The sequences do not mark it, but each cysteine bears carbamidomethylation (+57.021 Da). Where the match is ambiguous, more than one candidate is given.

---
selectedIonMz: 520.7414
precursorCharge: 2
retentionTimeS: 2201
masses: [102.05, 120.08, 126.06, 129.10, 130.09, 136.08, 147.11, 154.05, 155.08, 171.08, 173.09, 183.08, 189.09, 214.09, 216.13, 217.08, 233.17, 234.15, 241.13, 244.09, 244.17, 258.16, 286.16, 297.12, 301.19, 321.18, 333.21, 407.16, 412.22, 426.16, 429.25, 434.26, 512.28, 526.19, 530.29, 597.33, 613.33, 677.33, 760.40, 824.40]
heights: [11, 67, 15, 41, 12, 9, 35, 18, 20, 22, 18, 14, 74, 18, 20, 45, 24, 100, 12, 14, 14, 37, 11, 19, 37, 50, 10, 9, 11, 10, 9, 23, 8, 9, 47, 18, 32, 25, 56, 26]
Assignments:
ion	m/z
y1 +K	147.11
y2 +P	244.17
y3 +G	301.19
y4 +Q	429.25
y5 +T	530.29
y6 +M[Oxidation]	677.33
y7 +F	824.40
b2 +SE	217.08
y1-H2O	129.10
y1-NH3	130.09
y4-NH3	412.22
y5-H2O	512.28
y6-CH4SO	613.33
y7-CH4SO	760.40
a2	189.09
imm E	102.05
imm F	120.08
Proposed peptides:
  SEFM[Oxidation]TQGPK 0.99
Elemental formula: C44H69N11O16S
Calculated monoisotopic mass: 1039.4644 Da
Matched intensity: 52%
Bonds covered: 7 of 8
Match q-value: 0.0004
Measured neutral mass: 1039.468 Da
Residues the ladder does not order: S1-E2

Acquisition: Sample: Fusobacterium nucleatum subsp. nucleatum ATCC 23726. Proteins were proteolysed with trypsin. Mass spectrometer Orbitrap Fusion, fragmentation HCD.